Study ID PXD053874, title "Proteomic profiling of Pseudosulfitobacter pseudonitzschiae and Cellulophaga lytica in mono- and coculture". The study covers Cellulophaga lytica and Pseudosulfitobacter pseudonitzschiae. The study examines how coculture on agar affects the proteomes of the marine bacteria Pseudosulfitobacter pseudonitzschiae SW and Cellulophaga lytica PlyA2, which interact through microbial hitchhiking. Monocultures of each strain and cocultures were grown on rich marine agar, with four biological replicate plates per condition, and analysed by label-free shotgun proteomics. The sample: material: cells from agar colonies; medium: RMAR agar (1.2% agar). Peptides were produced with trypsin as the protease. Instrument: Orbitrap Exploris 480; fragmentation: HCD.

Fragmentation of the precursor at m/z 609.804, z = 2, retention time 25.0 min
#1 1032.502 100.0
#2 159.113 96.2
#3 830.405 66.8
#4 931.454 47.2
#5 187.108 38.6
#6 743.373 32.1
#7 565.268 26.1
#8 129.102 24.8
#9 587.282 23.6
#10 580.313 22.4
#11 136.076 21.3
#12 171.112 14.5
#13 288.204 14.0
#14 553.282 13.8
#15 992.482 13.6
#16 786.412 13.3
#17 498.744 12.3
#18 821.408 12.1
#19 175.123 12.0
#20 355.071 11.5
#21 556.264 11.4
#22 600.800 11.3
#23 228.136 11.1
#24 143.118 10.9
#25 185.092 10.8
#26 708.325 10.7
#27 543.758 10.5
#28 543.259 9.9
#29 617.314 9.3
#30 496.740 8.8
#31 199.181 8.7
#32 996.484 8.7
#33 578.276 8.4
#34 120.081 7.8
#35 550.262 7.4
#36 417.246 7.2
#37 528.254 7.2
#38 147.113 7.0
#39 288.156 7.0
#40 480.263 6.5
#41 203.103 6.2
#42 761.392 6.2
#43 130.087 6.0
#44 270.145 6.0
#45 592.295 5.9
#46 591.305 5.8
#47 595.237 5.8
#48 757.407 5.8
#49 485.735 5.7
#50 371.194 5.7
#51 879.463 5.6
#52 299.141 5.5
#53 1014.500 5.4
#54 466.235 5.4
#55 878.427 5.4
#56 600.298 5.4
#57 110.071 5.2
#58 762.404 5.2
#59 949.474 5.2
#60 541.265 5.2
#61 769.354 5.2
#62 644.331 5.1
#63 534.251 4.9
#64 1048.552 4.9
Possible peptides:
  SVTTSYYELR (high)
PTMs: none
Calculated mass: 1217.5928 Da
Backbone bonds with an ion: 7 of 9
Organism: Cellulophaga lytica
Neutral mass: 1217.593 Da
Order not fixed by the main ion series: S1-V2, L9-R10
Matched peaks:
#1 1032.502 100.0 (y8)
#2 159.113 96.2 (a2)
#3 830.405 66.8 (y6)
#4 931.454 47.2 (y7)
#5 187.108 38.6 (b2)
#6 743.373 32.1 (y5)
#7 565.268 26.1 (n/a)
#8 129.102 24.8 (n/a)
#9 587.282 23.6 (n/a)
#10 580.313 22.4 (y4)
#11 136.076 21.3 (Y immonium)
#12 171.112 14.5 (n/a)
#13 288.204 14.0 (y2)
#14 553.282 13.8 (n/a)
#15 992.482 13.6 (n/a)
#16 786.412 13.3 (n/a)
#17 498.744 12.3 (n/a)
#18 821.408 12.1 (n/a)
#19 175.123 12.0 (n/a)
#20 355.071 11.5 (n/a)
#21 556.264 11.4 (n/a)
#22 600.800 11.3 (parent-H2O²⁺)
#23 228.136 11.1 (n/a)
#24 143.118 10.9 (n/a)
#25 185.092 10.8 (int TT-H2O)
#26 708.325 10.7 (n/a)
#27 543.758 10.5 (n/a)
#28 543.259 9.9 (n/a)
#29 617.314 9.3 (n/a)
#30 496.740 8.8 (n/a)
#31 199.181 8.7 (n/a)
#32 996.484 8.7 (n/a)
#33 578.276 8.4 (n/a)
#34 120.081 7.8 (n/a)
#35 550.262 7.4 (n/a)
#36 417.246 7.2 (y3)
#37 528.254 7.2 (n/a)
#38 147.113 7.0 (n/a)
#39 288.156 7.0 (b3)
#40 480.263 6.5 (n/a)
#41 203.103 6.2 (int TT)
#42 761.392 6.2 (n/a)
#43 130.087 6.0 (n/a)
#44 270.145 6.0 (b3-H2O)
#45 592.295 5.9 (n/a)
#46 591.305 5.8 (n/a)
#47 595.237 5.8 (n/a)
#48 757.407 5.8 (n/a)
#49 485.735 5.7 (n/a)
#50 371.194 5.7 (b4-H2O)
#51 879.463 5.6 (n/a)
#52 299.141 5.5 (n/a)
#53 1014.500 5.4 (y8-H2O)
#54 466.235 5.4 (y7²⁺)
#55 878.427 5.4 (n/a)
#56 600.298 5.4 (n/a)
#57 110.071 5.2 (n/a)
#58 762.404 5.2 (n/a)
#59 949.474 5.2 (n/a)
#60 541.265 5.2 (n/a)
#61 769.354 5.2 (n/a)
#62 644.331 5.1 (n/a)
#63 534.251 4.9 (n/a)
#64 1048.552 4.9 (n/a)